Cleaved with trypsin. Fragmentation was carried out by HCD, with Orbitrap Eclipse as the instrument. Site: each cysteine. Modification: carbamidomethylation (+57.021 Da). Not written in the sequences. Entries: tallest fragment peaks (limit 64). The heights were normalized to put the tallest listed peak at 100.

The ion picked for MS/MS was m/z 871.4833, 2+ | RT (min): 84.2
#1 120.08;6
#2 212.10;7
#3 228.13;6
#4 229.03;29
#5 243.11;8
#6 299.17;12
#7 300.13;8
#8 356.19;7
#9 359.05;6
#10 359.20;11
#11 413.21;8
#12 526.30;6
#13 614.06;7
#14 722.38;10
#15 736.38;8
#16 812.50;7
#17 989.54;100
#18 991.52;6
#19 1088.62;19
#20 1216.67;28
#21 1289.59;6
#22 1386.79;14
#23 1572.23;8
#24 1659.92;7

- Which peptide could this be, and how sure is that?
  {"INQGLQVPAVSLYPSR": "99%"}

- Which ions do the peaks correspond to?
  359.20 is y3 | 722.38 is y6 | 989.54 is y9 | 1088.62 is y10 | 1216.67 is y11 | 1386.79 is y13 | 228.13 is b2 | 356.19 is b3 | 413.21 is b4 | 526.30 is b5 | 243.11 is int. NQ | 299.17 is int. QGL